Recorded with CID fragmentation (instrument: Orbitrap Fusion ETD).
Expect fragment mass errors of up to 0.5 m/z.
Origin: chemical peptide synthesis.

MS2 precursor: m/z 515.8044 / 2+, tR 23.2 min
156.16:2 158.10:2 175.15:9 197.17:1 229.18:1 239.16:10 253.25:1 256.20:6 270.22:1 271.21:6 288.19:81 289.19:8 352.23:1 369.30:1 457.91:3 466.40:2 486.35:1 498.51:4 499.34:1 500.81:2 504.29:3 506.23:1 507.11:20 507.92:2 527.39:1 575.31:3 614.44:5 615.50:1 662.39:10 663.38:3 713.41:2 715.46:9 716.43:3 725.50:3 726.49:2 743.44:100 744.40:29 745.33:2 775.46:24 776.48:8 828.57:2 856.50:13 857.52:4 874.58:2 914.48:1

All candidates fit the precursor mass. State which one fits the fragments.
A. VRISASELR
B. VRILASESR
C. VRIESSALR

VRISASELR, choice A.

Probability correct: 0.99
Fragment assignments: 743.44 [b7+], 288.19 [y2+], 744.40 [b7+ iso1], 775.46 [y7+], 507.11 [parent-H2O++], 856.50 [b8+], 239.16 [b2-NH3+], 662.39 [y6+], 715.46 [a7+], 175.15 [y1+], 776.48 [y7+ iso1], 256.20 [b2+], 271.21 [y2-NH3+], 614.44 [b6+], 857.52 [b8+ iso1], 725.50 [b7-H2O+], 575.31 [y5+], 663.38 [y6+ iso1], 504.29 [y4+], 828.57 [a8+], 527.39 [b5+], 615.50 [b6+ iso1]